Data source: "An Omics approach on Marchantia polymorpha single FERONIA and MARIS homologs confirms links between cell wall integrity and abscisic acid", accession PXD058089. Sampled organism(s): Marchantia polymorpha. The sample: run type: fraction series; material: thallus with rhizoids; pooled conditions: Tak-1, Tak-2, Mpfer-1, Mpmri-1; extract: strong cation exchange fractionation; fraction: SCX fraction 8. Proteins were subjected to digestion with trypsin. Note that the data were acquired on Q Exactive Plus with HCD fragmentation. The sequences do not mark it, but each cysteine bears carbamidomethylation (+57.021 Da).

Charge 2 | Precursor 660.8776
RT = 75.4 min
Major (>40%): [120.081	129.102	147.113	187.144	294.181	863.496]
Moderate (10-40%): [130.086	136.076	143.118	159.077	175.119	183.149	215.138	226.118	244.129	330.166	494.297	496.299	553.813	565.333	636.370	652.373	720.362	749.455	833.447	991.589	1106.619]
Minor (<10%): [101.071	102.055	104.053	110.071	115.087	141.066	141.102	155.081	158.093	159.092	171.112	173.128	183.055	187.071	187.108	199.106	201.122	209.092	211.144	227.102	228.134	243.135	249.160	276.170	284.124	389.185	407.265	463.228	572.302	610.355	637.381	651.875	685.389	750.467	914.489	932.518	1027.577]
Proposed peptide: TLDKNLAASLFK (0.99)
Molecular formula: C60H101N15O18 | Calculated mass: 1319.7449 Da | Precursor error: -3.2 ppm | Bond coverage: 11 of 11 | Protein: 60S ribosomal protein L7a (AXG93_3825s1270, A0A176W861) | Organism: Marchantia polymorpha | Measured neutral mass: 1319.741 Da
Fragment ions: 187.144: a(2); 129.102: y(1)-H2O; 120.081: immonium F; 147.113: y(1); 863.496: y(8); 294.181: y(2); 1106.619: y(10); 215.138: b(2); 244.129: internal-DK; 636.370: y(6); 553.813: y(10)(2+); 130.086: y(1)-NH3; 749.455: y(7); 496.299: y(9)(2+); 494.297: y(4); 565.333: y(5); 330.166: b(3); 991.589: y(9); 159.077: internal-AS; 610.355: y(11)(2+); 173.128: internal-SL-CO; 914.489: b(9); 572.302: b(5); 1027.577: b(10); 407.265: y(3); 201.122: internal-SL; 141.066: internal-AS-H2O; 651.875: parent-H2O(2+); 276.170: y(2)-H2O; 685.389: b(6); 228.134: internal-NL